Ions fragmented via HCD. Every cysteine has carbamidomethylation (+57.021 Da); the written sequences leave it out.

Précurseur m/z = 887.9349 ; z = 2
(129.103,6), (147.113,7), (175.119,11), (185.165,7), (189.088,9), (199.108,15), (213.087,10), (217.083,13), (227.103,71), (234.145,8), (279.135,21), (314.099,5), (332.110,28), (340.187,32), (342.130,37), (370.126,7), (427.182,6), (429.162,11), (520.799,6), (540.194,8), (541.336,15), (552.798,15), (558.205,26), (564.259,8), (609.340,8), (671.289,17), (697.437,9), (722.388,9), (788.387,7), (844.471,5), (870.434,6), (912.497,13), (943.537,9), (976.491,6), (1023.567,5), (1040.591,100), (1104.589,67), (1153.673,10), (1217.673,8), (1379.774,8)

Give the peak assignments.
mz,ion
147.113,y1
234.145,y2
541.336,y5
697.437,y6
844.471,y7
1104.589,y9
552.798,y9++
1217.673,y10
609.340,y10++
722.388,y12++
217.083,b2
332.110,b3
429.162,b4
558.205,b5
671.289,b6
129.103,y1-H2O
943.537,y8-CH4SO
1040.591,y9-CH4SO
520.799,y9-CH4SO++
1153.673,y10-CH4SO
1379.774,y12-CH4SO
314.099,b3-H2O
540.194,b5-H2O
189.088,a2
199.108,internal PE-CO
213.087,internal DP
227.103,internal PE
340.187,internal PEL
342.130,internal EDP
564.259,internal PYM(ox)R

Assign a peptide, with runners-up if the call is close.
{"SEDPELPYM(ox)RPPLSK": "99%"}